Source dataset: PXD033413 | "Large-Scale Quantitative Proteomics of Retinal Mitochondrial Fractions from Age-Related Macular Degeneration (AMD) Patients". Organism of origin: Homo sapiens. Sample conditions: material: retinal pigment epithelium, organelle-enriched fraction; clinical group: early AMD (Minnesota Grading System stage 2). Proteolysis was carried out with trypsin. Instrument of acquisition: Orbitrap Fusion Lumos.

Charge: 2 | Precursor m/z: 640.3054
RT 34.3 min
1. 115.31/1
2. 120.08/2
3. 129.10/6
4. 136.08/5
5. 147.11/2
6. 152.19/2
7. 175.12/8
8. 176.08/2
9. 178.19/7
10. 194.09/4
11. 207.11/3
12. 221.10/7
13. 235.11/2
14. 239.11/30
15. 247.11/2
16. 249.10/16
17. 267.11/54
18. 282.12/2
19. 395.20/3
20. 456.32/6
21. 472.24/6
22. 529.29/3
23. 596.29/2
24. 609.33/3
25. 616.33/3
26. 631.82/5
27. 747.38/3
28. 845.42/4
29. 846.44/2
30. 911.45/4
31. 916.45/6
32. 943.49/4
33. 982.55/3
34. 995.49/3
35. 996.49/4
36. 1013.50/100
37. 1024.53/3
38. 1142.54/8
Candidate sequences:
1. HEPSGYSTVFR | 99%
PTMs: none
Chemical formula: C57H82N16O18
Calculated mass: 1278.5993 Da
Share of listed intensity explained: 70%
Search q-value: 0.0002
Species: Homo sapiens
Neutral mass: 1278.596 Da
Order not shown by the fragments: S4-Y6, S7-F10
Assigned peaks: 120.08: immonium F; 136.08: immonium Y; 175.12: y1; 239.11: a2; 249.10: b2-H2O; 267.11: b2; 609.33: y5; 916.45: y8; 995.49: y9-H2O; 1013.50: y9; 1142.54: y10